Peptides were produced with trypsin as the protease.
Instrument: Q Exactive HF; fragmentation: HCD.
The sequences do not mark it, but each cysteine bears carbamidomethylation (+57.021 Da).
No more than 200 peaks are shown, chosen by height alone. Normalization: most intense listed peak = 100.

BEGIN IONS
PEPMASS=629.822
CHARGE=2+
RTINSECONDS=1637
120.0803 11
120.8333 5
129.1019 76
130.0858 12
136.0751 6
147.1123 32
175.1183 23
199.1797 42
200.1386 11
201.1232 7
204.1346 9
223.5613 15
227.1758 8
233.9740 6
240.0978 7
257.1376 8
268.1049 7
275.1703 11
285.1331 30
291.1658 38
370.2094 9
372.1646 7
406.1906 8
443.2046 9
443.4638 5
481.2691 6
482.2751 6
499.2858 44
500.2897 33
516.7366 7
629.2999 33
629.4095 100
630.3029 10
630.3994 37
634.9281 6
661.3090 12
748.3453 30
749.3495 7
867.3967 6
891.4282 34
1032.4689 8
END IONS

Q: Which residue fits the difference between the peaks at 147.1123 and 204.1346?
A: Peak-to-peak difference 57.0223; matches glycine (G), residue mass 57.0215.

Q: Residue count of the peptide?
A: Residues: 12.

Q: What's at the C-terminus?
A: K, lysine.

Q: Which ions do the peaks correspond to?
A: 147.1123 (y1), 204.1346 (y2), 291.1658 (y3), 406.1906 (y4), 661.3090 (y7), 748.3453 (y8), 443.2046 (y9²⁺), 1032.4689 (y10), 516.7366 (y10²⁺), 227.1758 (b2), 129.1019 (y1-H2O), 130.0858 (y1-NH3), 867.3967 (y9-H2O), 199.1797 (a2), 257.1376 (int(FH-CO)), 285.1331 (int(FH)), 372.1646 (int(FHS)), 120.0803 (F immonium), 749.3495 (y8 isotope)

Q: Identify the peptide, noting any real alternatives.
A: IIFHSGPTN[+0.9840]SGK, 0.98